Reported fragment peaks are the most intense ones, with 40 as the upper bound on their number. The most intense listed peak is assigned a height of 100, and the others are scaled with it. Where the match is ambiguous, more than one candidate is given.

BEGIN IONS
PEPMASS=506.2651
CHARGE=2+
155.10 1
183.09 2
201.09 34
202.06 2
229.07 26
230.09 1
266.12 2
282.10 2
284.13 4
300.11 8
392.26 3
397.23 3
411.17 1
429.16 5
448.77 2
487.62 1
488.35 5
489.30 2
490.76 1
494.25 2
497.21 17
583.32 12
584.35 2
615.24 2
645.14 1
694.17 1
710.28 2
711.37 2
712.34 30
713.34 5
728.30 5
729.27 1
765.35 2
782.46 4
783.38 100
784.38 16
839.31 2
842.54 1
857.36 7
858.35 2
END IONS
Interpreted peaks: 783.38 = y6, 201.09 = a2, 712.34 = y5, 229.07 = b2, 497.21 = precursor-H2O^2+, 784.38 = y6 13C, 583.32 = y4, 300.11 = b3, 857.36 = b7, 728.30 = b6, 429.16 = b4, 713.34 = y5 13C, 284.13 = y2, 397.23 = y3, 392.26 = y6^2+, 448.77 = y7^2+, 839.31 = b7-H2O, 858.35 = b7 13C, 282.10 = b3-H2O, 615.24 = b5, 584.35 = y4 13C, 155.10 = y1, 411.17 = b4-H2O, 729.27 = b6 13C
Top hit: DLAEWLEK[Label:13C(6)15N(2)]
Match confidence: 0.99
Modifications: a heavy SILAC label on K8 | Molecular formula: C40[13C]6H70N8[15N]2O15 | Mass error: -0.8 ppm | Intensity explained: 91% | Cleavages seen: 7 of 7 | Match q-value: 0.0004 | Source protein: Acetyl-CoA carboxylase 1 (ACACA, Q13085) | Location: 2269-2276 | Order not shown by the fragments: none

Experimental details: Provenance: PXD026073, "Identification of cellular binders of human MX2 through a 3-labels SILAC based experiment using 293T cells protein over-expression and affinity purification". Species of origin: Homo sapiens. The sample: strain: 293T; material: cell lysate; extract: streptavidin affinity purification. Digestion protease: trypsin. The peptides were measured on LTQ Orbitrap Velos. Fragment tolerance: 0.5 m/z.